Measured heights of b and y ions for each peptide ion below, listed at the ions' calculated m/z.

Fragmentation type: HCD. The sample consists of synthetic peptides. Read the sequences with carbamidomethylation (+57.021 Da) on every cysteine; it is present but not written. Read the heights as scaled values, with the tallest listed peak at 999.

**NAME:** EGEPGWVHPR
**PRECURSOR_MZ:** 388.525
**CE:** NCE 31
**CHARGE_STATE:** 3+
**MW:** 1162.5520
|Mass|abundance|Ion|
|---|---|---|
|136.589|12|y2++|
|175.119|343|y1|
|187.071|150|b2|
|205.119|120|y3++|
|254.653|144|y4++|
|272.172|999|y2|
|347.693|85|y5++|
|376.204|315|y6++|
|409.231|769|y3|
|424.730|350|y7++|
|508.299|823|y4|
|694.378|286|y5|
|751.400|779|y6|
|848.453|51|y7|
END

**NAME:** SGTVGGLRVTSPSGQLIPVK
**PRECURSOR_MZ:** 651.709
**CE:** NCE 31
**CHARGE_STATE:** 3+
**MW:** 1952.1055
|Mass|abundance|Ion|
|---|---|---|
|145.061|58|b2|
|147.113|233|y1|
|246.108|284|b3|
|246.181|41|y2|
|343.234|690|y3|
|345.177|21|b4|
|456.318|71|y4|
|469.787|204|y9++|
|513.303|27|y10++|
|569.402|31|y5|
|747.954|37|y14++|
|754.482|61|y7|
|776.464|185|y15++|
|804.975|999|y16++|
|841.514|51|y8|
|854.509|306|y17++|
|928.521|61|b10|
|938.567|89|y9|
|1015.553|84|b11|
END

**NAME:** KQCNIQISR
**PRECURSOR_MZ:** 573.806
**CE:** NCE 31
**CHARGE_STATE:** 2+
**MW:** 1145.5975
|Mass|abundance|Ion|
|---|---|---|
|175.119|93|y1|
|257.161|80|b2|
|262.151|150|y2|
|322.663|3|b5++|
|375.235|120|y3|
|386.692|4|b6++|
|417.191|33|b3|
|445.729|9|y7++|
|503.294|266|y4|
|509.759|87|y8++|
|531.234|15|b4|
|616.378|117|y5|
|644.318|35|b5|
|730.421|221|y6|
|772.377|31|b6|
|885.461|41|b7|
|890.451|999|y7|
|972.493|15|b8|
|1018.510|686|y8|
END

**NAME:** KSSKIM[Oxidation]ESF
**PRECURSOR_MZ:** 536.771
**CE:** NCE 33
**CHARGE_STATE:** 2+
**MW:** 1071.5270
|Mass|abundance|Ion|
|---|---|---|
|166.086|999|y1|
|216.134|187|b2|
|253.118|672|y2|
|303.166|167|b3|
|410.715|151|b7++|
|431.261|80|b4|
|454.231|369|b8++|
|529.196|113|y4|
|544.345|128|b5|
|691.381|162|b6|
|820.423|252|b7|
|857.407|338|y7|
|907.455|120|b8|
|944.439|765|y8|
END

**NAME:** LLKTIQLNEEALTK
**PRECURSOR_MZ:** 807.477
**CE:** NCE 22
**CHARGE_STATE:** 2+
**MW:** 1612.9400
|Mass|abundance|Ion|
|---|---|---|
|147.113|64|y1|
|227.175|75|b2|
|248.160|153|y2|
|355.270|146|b3|
|361.245|74|y3|
|432.282|97|y4|
|456.318|162|b4|
|561.324|66|y5|
|569.402|190|b5|
|627.359|22|b11++|
|683.901|18|b12++|
|690.367|55|y6|
|694.393|999|y12++|
|697.461|125|b6|
|734.424|45|b13++|
|750.935|143|y13++|
|804.410|223|y7|
|810.545|141|b7|
|917.494|245|y8|
|924.588|28|b8|
|1045.552|413|y9|
|1053.630|44|b9|
|1158.636|223|y10|
|1182.673|58|b10|
|1253.710|35|b11|
|1259.684|553|y11|
|1366.794|98|b12|
|1387.779|78|y12|
|1467.842|49|b13|
END

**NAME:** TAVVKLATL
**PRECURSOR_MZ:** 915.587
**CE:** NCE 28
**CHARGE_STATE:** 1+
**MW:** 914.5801
|Mass|abundance|Ion|
|---|---|---|
|173.092|77|b2|
|272.160|589|b3|
|371.229|460|b4|
|499.324|181|b5|
|545.366|316|y5|
|612.408|999|b6|
|644.434|141|y6|
|683.445|958|b7|
|784.493|354|b8|
END

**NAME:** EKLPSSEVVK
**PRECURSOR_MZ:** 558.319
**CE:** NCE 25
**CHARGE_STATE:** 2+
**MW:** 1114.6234
|Mass|abundance|Ion|
|---|---|---|
|147.113|83|y1|
|246.181|25|y2|
|258.145|135|b2|
|371.229|450|b3|
|373.208|18|y7++|
|429.750|16|y8++|
|493.798|69|y9++|
|561.324|21|y5|
|648.356|20|y6|
|745.409|999|y7|
|858.493|341|y8|
END